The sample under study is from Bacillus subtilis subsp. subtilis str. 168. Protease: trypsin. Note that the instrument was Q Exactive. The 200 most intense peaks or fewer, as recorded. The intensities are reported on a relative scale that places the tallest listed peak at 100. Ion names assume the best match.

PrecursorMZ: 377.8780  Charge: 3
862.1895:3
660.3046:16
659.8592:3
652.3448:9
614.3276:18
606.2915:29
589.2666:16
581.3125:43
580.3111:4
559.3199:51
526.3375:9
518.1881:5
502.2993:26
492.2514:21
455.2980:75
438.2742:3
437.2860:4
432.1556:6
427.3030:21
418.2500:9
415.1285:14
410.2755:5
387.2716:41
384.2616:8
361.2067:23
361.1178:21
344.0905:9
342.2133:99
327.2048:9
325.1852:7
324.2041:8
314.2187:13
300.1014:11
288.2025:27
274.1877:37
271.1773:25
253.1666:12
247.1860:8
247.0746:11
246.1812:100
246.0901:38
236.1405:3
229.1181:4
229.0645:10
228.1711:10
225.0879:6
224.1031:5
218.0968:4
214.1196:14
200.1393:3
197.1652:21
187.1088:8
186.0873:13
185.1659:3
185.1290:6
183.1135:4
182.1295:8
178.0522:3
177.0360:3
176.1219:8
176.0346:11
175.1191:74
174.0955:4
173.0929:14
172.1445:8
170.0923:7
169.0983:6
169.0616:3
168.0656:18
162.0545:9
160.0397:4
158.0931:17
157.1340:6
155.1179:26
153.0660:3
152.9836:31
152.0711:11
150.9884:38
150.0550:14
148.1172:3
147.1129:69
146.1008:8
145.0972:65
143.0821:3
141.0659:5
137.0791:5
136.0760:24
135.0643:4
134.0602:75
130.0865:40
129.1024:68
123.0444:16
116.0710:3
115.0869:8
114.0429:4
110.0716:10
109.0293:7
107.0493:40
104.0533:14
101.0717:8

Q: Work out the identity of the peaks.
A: 147.1129 (y(1)); 246.1812 (y(2)); 361.2067 (y(3)); 492.2514 (y(4)); 606.2915 (y(5)); 200.1393 (b(2)); 271.1773 (b(3)); 342.2133 (b(4)); 455.2980 (b(5)); 526.3375 (b(6)); 129.1024 (y(1)-H2O); 130.0865 (y(1)-NH3); 228.1711 (y(2)-H2O); 589.2666 (y(5)-NH3); 660.3046 (y(6)-NH3); 182.1295 (b(2)-H2O); 183.1135 (b(2)-NH3); 253.1666 (b(3)-H2O); 324.2041 (b(4)-H2O); 325.1852 (b(4)-NH3); 437.2860 (b(5)-H2O); 438.2742 (b(5)-NH3); 172.1445 (a(2)); 314.2187 (a(4)); 427.3030 (a(5)); 214.1196 (int AAA); 327.2048 (int AAAL); 361.1178 (int NMD); 432.1556 (int ANMD); 104.0533 (imm(M)); 148.1172 (y(1) M+1); 247.1860 (y(2) M+1)

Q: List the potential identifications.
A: KAAALANMDVK
Reliability: secure

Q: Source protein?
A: Aspartate ammonia-lyase (ansB, P26899), residues 57 to 67.